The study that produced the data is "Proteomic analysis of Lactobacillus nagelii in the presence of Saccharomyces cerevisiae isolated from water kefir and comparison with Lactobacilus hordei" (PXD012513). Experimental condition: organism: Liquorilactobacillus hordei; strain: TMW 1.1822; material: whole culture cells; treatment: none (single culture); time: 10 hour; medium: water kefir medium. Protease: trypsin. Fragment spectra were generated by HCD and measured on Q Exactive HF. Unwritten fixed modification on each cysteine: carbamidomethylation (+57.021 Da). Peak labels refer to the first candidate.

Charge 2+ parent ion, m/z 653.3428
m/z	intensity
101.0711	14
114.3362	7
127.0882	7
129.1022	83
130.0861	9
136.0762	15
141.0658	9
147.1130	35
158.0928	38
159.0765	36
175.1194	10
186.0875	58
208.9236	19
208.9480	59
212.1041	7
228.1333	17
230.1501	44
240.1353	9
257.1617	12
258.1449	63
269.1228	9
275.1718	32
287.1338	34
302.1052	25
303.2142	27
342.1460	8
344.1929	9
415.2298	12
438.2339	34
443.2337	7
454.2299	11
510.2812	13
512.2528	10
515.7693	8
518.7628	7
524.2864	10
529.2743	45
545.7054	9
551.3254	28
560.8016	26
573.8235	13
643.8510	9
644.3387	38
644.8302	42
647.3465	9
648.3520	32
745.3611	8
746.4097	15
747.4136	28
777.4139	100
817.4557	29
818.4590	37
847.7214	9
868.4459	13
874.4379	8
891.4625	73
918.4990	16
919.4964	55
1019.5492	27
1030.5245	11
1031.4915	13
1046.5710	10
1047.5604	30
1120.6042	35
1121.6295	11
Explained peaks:
101.0711	imm. Q
129.1022	y1-H2O
130.0861	y1-NH3
136.0762	imm. Y
147.1130	y1
158.0928	a2
186.0875	b2
212.1041	int(NP)
230.1501	int(TK)
257.1617	y2-H2O
258.1449	y2-NH3
269.1228	b3-H2O
275.1718	y2
287.1338	b3
344.1929	int(TKN)
415.2298	b4
438.2339	y3
454.2299	int(NPEL)
510.2812	y8++
512.2528	b5-NH3
529.2743	b5
551.3254	y4
560.8016	y9++
644.3387	precursor-H2O++
644.8302	precursor-NH3++
777.4139	y6
868.4459	b8
874.4379	y7-NH3
891.4625	y7
1019.5492	y8
1120.6042	y9
Ranking: {"NATKNPELYQK": "very high, 99%"}
PTMs: none | Calculated monoisotopic mass: 1304.6725 Da | Explained intensity: 62% | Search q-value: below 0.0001 | Protein match: Glycine--tRNA ligase beta subunit (glyS, A0A3S6QPF7) | Location: 509-519 | Protein's organism: Liquorilactobacillus hordei | Neutral mass: 1304.671 Da